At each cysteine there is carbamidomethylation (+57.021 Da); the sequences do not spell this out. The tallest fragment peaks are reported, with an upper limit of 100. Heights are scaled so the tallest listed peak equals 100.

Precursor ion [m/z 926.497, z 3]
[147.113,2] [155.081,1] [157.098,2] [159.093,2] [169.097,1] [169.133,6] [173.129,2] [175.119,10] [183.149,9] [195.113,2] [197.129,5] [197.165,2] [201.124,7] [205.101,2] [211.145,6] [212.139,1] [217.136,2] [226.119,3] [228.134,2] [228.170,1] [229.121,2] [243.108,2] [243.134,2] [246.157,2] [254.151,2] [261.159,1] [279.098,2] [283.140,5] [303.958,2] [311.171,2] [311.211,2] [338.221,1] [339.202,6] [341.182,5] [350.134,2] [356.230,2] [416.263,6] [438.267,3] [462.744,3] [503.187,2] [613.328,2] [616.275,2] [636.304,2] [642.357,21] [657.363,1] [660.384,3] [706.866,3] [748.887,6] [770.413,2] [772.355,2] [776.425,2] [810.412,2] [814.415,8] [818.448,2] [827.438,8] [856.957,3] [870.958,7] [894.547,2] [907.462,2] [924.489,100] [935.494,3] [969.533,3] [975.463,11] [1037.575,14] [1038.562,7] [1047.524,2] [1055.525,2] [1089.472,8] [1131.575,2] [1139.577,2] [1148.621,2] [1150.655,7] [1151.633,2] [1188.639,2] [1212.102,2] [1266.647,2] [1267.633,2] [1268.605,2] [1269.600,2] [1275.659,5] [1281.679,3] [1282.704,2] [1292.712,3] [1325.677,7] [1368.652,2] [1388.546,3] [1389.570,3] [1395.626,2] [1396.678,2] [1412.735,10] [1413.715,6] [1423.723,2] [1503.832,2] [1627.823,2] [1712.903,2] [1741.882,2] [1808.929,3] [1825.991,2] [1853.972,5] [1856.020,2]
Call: KVQQELSRPGMLEMLLPGQPEAVAR
ID confidence: 99%
Chemical formula: C120H205N35O36S2; Calculated mass: 2776.4728 Da; Backbone bonds with an ion: 14 of 24; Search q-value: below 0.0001; Taxon: Homo sapiens; Order not shown by the fragments: K1-V2, Q4-E5, L6-R8, P9-E13, P20-E21, A22-V23
Peaks accounted for: {"924.489": "y(9)", "642.357": "y(6)", "1037.575": "y(10)", "175.119": "y(1)", "814.415": "b(14)++", "827.438": "y(8)", "870.958": "b(15)++", "201.124": "int LS", "1150.655": "y(11)", "416.263": "y(4)", "339.202": "b(3)-NH3", "748.887": "b(13)++", "211.145": "b(2)-NH3", "283.140": "int PGQ", "1275.659": "y(23)++", "1853.972": "b(16)", "226.119": "int QP", "969.533": "b(8)", "1808.929": "y(17)", "1281.679": "y(12)", "462.744": "y(9)++", "173.129": "int LS-CO", "907.462": "y(9)-NH3", "246.157": "y(2)", "243.134": "int EL", "1825.991": "a(16)", "1266.647": "b(23)++", "356.230": "b(3)", "770.413": "y(7)", "1627.823": "b(14)", "613.328": "b(5)", "228.134": "int VQ", "810.412": "y(8)-NH3", "155.081": "int PG", "228.170": "b(2)", "338.221": "b(3)-H2O"}

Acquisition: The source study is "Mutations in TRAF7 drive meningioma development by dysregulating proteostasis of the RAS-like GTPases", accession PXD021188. The sample analysed here came from Homo sapiens. Cleaved with trypsin. Instrument for these spectra: Q Exactive HF.